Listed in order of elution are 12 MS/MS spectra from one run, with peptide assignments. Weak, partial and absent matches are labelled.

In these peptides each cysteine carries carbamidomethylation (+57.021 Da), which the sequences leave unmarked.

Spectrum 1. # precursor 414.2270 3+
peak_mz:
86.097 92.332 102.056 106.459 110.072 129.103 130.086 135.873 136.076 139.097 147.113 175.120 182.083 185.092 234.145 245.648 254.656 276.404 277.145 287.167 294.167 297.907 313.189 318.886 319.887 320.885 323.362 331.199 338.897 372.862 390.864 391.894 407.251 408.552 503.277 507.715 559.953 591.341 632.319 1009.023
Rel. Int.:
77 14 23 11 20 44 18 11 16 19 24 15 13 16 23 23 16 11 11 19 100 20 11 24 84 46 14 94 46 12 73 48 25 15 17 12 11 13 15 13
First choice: RHLTTEATPSK
Match confidence: 0.99
Assigned peaks:
86.10 → imm(L/I)
102.06 → imm(E)
110.07 → imm(H)
129.10 → y1-H2O
130.09 → y1-NH3
147.11 → y1
185.09 → int. PS
234.15 → y2
245.65 → b4-H2O^2+
254.66 → b4^2+
277.15 → b2-NH3
294.17 → b2
313.19 → y3-H2O
331.20 → y3
407.25 → b3
408.55 → precursor-NH3^3+
503.28 → y5
591.34 → b5-H2O
632.32 → y6

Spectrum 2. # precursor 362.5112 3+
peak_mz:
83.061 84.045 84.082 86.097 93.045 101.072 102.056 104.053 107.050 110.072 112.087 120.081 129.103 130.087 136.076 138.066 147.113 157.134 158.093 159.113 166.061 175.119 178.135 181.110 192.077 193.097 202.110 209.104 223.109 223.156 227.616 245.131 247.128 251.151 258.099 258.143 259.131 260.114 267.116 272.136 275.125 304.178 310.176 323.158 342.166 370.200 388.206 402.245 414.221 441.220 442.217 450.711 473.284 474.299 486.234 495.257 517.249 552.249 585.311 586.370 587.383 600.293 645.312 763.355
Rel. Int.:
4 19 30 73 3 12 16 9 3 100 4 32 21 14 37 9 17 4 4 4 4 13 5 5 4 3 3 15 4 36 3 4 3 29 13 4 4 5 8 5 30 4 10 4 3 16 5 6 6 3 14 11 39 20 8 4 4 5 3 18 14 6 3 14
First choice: HHLEQMYK
Match confidence: 0.90
Assigned peaks:
84.05 → imm(E-H2O)
84.08 → imm(K-NH3)
86.10 → imm(L/I)
101.07 → imm(Q)
102.06 → imm(E)
104.05 → imm(M)
110.07 → imm(H)
129.10 → y1-H2O
130.09 → y1-NH3
136.08 → imm(Y)
138.07 → b2^2+
147.11 → y1
223.16 → int. HL-CO
247.13 → a2
251.15 → int. HL
259.13 → b4^2+
275.13 → b2
310.18 → y2
323.16 → b5^2+
370.20 → b3-H2O
388.21 → b3
441.22 → y3
517.25 → b4
552.25 → y4-NH3
645.31 → b5

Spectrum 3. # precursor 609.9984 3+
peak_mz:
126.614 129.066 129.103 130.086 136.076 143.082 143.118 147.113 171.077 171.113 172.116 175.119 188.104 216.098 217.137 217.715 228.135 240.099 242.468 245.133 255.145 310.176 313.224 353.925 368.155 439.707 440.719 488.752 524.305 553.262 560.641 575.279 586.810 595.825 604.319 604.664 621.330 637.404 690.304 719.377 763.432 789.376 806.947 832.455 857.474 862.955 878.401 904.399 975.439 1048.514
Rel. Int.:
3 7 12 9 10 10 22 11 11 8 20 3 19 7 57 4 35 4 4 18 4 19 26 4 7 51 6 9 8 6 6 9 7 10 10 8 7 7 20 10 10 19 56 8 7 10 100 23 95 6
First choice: NTSSNRPLSPHLTIYK
Match confidence: 0.90
Assigned peaks:
129.10 → y1-H2O
130.09 → y1-NH3
136.08 → imm(Y)
147.11 → y1
188.10 → a2
216.10 → b2
310.18 → y2
524.31 → y4
604.32 → precursor-NH3^3+
763.43 → y13^2+
806.95 → y14^2+
857.47 → y15^2+

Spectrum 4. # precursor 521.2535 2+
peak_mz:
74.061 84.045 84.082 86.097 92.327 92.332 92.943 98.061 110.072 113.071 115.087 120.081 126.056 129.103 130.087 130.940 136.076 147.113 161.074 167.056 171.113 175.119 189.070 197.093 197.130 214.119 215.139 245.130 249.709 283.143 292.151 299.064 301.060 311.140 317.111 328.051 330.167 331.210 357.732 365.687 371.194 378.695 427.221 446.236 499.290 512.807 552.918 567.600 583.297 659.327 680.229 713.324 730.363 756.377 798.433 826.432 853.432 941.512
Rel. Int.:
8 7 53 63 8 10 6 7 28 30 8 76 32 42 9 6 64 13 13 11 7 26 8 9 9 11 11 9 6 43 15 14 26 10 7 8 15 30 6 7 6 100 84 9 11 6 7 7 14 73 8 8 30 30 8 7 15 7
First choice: GMPPPSNWR
Match confidence: 0.95
Assigned peaks:
161.07 → a2
175.12 → y1
189.07 → b2
330.17 → y5^2+
378.70 → y6^2+
427.22 → y7^2+
659.33 → y5
756.38 → y6
853.43 → y7

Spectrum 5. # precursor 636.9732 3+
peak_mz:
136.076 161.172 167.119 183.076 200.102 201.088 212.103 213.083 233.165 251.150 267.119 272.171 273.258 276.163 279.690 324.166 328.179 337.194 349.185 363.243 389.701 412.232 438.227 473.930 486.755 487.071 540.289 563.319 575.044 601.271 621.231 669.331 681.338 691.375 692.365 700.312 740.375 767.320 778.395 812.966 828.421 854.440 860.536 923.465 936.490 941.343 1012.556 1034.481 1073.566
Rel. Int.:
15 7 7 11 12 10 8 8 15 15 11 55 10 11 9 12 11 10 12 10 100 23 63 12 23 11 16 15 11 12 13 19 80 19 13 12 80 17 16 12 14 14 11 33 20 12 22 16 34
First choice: IDVYGMVPPDFCRDPK
Match confidence: 0.60
Assigned peaks:
136.08 → imm(Y)
778.40 → b7
1034.48 → y8

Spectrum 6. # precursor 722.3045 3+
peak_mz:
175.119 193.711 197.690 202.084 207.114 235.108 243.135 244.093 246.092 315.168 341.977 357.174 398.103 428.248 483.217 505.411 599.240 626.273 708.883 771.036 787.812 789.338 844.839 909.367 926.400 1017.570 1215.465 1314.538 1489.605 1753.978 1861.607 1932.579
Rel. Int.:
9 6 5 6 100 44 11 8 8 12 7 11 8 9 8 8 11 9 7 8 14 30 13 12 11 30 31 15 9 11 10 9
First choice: SFLENMEVECHYQCYR
Match confidence: 0.99
Assigned peaks:
175.12 → y1
207.11 → a2
235.11 → b2
243.14 → int. LE
244.09 → int. EN
246.09 → int. NM
599.24 → y8-H2O^2+
626.27 → y4
787.81 → y11^2+
789.34 → y5
844.84 → y12^2+
909.37 → y13^2+
926.40 → y6
1215.47 → y8
1314.54 → y9

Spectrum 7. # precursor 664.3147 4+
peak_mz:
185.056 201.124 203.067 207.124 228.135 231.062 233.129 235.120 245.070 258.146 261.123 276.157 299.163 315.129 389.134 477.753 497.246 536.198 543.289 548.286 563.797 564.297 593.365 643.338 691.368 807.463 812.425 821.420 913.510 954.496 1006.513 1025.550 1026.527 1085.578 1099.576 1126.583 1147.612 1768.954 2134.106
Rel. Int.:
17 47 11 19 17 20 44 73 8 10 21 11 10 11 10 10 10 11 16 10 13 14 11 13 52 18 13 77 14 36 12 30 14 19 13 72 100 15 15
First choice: DDTGFQEGYPYPHPHTLYFLEK
Match confidence: 0.90
Assigned peaks:
203.07 → a2
231.06 → b2
258.15 → y2-H2O
276.16 → y2
315.13 → int. QEG
389.13 → b4
536.20 → b5
691.37 → y11^2+
812.43 → y13-H2O^2+
821.42 → y13^2+
913.51 → y7
1147.61 → y9

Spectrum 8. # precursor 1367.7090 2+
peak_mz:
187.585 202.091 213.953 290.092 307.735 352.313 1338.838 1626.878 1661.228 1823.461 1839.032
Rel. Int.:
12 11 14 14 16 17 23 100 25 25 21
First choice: EMYALTQGTIPIIGVGGVSSGQDALEK
Match confidence: 0.60
Assigned peaks:
1626.88 → y17

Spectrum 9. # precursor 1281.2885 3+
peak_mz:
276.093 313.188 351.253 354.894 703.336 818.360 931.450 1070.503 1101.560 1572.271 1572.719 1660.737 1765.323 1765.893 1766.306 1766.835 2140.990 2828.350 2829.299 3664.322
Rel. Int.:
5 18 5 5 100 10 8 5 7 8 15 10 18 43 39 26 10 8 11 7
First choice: NVVPICQPSAGVHIVMPGYYSPENMGLLDPATSDGR
Match confidence: 0.60
Assigned peaks:
313.19 → b3
703.34 → y7
818.36 → y8
931.45 → y9
1070.50 → y20^2+
1101.56 → y11
1572.72 → y15
1765.32 → y33^2+
2829.30 → y27-H2O

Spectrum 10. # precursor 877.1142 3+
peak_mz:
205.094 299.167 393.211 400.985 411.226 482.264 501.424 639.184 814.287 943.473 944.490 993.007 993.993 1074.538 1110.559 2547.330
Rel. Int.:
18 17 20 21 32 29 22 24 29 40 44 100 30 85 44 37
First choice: [Gln->pyro-Glu]-QVSLAYVEAAGYLTEPVNREPPSR
Match confidence: 0.60
Assigned peaks:
393.21 → b4-H2O
411.23 → b4
482.26 → b5
943.47 → y17^2+
944.49 → b9
993.01 → y18^2+
1074.54 → y19^2+

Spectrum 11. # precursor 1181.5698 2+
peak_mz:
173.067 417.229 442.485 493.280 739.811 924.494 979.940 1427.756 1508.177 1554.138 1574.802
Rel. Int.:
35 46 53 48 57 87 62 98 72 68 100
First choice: IVDDCGGAFTMGTIGGGIFQAFK
Match confidence: 0.60
Assigned peaks:
493.28 → y4
924.49 → y9
1427.76 → y14
1574.80 → y15

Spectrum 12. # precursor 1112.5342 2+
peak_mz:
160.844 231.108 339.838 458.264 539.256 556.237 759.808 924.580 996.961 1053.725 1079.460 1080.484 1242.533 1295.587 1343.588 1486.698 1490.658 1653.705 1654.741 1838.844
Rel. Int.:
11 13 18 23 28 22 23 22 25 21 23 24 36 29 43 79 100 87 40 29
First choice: LATTALYFTYSALEEEMDR
Match confidence: 0.90
Assigned peaks:
458.26 → b5
1079.46 → y9
1242.53 → y10
1343.59 → y11
1490.66 → y12
1653.71 → y13

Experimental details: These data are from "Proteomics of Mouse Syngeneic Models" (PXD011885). The origin of the sample is Mus musculus. Ten commonly used mouse syngeneic tumor models were characterised by proteomics, alongside genomics and transcriptomics, to compare them with human tumors for immuno-oncology model selection. Cells grown in vitro and tumors grown in immunocompetent strain-matched mice were split into membrane-enriched and soluble fractions. These runs are membrane fractions, one per model. Recorded for this sample: strain: F9; tumor type: teratocarcinoma; extract: membrane-enriched fraction. enzyme=trypsin. Run on Q Exactive, fragmented with HCD.